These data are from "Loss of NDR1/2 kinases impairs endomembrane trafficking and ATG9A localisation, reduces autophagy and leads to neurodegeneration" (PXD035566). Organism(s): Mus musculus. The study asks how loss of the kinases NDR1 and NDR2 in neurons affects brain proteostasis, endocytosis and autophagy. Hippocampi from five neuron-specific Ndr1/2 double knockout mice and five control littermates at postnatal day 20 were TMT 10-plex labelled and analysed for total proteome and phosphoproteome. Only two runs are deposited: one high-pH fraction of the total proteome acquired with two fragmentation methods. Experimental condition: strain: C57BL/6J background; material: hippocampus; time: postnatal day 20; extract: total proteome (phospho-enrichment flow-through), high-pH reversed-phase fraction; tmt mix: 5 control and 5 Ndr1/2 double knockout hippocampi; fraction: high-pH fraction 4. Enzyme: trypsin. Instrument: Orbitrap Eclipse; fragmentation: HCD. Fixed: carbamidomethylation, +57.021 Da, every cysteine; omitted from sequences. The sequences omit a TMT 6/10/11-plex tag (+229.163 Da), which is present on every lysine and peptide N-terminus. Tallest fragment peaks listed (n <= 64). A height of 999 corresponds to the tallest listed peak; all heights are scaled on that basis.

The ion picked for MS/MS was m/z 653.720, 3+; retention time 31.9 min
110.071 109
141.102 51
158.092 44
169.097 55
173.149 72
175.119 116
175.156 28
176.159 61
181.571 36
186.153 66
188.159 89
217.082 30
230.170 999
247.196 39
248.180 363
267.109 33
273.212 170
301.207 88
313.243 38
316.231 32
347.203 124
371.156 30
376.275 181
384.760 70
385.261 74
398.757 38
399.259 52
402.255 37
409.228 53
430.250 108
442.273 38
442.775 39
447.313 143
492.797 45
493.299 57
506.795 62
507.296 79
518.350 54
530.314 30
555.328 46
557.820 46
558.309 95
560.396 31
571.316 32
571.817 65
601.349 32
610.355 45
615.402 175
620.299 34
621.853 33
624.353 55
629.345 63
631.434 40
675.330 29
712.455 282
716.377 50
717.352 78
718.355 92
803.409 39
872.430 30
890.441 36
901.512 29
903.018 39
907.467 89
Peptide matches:
#1 AEQASSSKPPAAK: 99%
Elemental formula: C77[13C]12H150N19[15N]3O26
Protein match: Protein bassoon (Bsn, O88737)
Protein's organism: Mus musculus
Neutral mass: 1958.138 Da
Order not fixed by the main ion series: none
Assigned peaks: 230.170 intact tag, 273.212 a1, 301.207 b1, 376.275 y1, 402.255 a2, 430.250 b2, 447.313 y2, 518.350 y3, 530.314 a3, 558.309 b3, 601.349 a4, 615.402 y4, 624.353 b8++, 629.345 b4, 712.455 y5, 716.377 b5, 803.409 b6, 872.430 b7-H2O, 890.441 b7